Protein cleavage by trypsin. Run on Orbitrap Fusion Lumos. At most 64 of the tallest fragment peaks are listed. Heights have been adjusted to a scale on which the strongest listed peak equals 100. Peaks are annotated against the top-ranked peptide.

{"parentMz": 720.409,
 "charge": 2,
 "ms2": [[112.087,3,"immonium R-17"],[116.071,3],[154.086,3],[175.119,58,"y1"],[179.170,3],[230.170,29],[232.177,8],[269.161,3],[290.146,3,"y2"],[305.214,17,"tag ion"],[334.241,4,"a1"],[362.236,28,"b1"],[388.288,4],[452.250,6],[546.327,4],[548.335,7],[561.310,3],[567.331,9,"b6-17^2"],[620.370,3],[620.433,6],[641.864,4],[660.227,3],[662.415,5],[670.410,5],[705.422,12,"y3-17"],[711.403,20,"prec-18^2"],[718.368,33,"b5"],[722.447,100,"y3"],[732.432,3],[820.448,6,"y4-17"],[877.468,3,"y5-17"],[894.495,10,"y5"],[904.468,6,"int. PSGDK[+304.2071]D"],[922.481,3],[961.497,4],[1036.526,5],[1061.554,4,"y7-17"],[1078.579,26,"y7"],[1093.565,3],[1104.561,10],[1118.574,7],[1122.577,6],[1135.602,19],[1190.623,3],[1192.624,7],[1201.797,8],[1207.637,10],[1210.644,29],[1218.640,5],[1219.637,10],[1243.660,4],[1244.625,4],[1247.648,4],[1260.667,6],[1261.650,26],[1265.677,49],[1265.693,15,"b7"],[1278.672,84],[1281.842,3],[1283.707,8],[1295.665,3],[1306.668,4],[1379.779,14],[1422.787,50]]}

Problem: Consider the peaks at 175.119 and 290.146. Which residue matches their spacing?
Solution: Spacing 115.027 -> aspartate (D), residue mass 115.027.

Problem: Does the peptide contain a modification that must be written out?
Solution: Yes, this peptide has a TMTpro tag on the N-terminus and a TMTpro tag on K6.

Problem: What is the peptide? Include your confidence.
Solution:
* [+304.2071]-GPSGDK[+304.2071]DR (prob. 98%)

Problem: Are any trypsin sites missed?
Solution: After K6; 1 in total.

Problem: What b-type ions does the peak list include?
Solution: b1, b5 and b7.

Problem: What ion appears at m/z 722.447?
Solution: For m/z 722.447, the assignment is y3: the last 3 residues (KDR), charge 1+.